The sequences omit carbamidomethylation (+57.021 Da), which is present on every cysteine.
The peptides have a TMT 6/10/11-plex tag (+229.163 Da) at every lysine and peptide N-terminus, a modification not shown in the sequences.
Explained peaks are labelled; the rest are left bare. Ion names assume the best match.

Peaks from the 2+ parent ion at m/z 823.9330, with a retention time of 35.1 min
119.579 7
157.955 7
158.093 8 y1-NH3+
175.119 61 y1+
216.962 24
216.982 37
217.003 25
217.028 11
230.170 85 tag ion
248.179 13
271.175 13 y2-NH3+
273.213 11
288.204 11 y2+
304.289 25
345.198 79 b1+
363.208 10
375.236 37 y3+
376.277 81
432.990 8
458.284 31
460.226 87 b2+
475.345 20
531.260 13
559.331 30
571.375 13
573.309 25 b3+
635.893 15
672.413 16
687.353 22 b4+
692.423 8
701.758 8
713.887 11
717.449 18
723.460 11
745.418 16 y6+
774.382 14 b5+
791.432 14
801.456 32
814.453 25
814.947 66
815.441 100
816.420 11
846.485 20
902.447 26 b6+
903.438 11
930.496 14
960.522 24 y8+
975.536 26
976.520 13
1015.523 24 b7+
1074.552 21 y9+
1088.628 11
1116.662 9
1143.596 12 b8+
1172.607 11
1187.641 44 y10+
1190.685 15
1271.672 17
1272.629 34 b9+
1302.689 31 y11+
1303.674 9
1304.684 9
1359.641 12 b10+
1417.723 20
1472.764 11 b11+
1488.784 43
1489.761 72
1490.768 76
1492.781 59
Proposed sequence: DDLNSQLQESLR (firm, 99%)
PTMs: only the fixed ones; Elemental formula: C65[13C]4H116N19[15N]O26; Error: +2.4 ppm; Matched intensity: 38%; Bonds covered: 11 of 11; Protein: GRIP1-associated protein 1 (Gripap1, Q9JHZ4); Taxon: Rattus norvegicus; Residues the ladder does not order: none
Further peaks fit a co-eluting peptide: DLTLEENQVK, 2+, precursor 823.97. Ions: y1+ 376.28, b2+ 458.28, y2+ 475.35, b3+ 559.33, b4+ 672.41, y4+ 717.45, b5+ 801.46, y5+ 846.49, b6+ 930.50, y6+ 975.54, b8+ 1172.61, b9+ 1271.67

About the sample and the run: The sample derives from Rattus norvegicus. Sample details: material: adenohypophysis; multiplexed conditions: negative control and GnRH (gonadorelin) treated. Protein cleavage by trypsin. Acquisition: HCD on Q Exactive HF.